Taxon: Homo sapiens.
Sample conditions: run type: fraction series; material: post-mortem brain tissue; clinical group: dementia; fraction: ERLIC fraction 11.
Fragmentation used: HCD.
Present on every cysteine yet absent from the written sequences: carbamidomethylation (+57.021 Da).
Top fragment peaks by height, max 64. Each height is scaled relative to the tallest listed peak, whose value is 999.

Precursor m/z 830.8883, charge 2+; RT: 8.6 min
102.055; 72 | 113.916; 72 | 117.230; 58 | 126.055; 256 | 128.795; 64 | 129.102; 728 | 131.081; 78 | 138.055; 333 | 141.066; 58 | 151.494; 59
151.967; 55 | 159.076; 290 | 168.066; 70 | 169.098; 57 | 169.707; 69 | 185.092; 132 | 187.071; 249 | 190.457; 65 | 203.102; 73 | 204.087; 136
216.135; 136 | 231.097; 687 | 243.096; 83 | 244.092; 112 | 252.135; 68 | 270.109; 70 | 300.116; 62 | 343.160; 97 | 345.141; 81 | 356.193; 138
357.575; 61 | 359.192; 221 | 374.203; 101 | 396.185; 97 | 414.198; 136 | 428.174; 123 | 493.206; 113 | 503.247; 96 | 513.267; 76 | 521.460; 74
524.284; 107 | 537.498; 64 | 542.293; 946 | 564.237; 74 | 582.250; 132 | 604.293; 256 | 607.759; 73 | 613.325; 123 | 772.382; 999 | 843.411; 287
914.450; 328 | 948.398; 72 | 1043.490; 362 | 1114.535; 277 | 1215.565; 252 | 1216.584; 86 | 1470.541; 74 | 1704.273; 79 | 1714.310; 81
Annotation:
mz,ion
772.382,y8
542.293,PATGSK internal
231.097,y2
1043.490,y11
914.450,y10
159.076,a2
1114.535,y12
604.293,y6
187.071,b2
359.192,y3
414.198,PATGS internal
216.135,SK internal
185.092,TT-H2O internal
428.174,b5-H2O
244.092,b3
374.203,TGSK internal
343.160,AEAA internal
503.247,y5
345.141,b4
203.102,TT internal
102.055,immonium E
169.098,AP internal
Peptide candidates: {"GEGTTTAEAAPATGSKPD": "confident"}
PTMs: none
Calculated monoisotopic mass: 1659.7588 Da
Precursor mass error: +2.0 ppm
Source protein: Neuromodulin (GAP43, P17677)
Position in protein: 82-99
Precursor neutral mass: 1659.762 Da
Residues the ladder does not order: G1-E2, P11-A12, G14-S15, P17-D18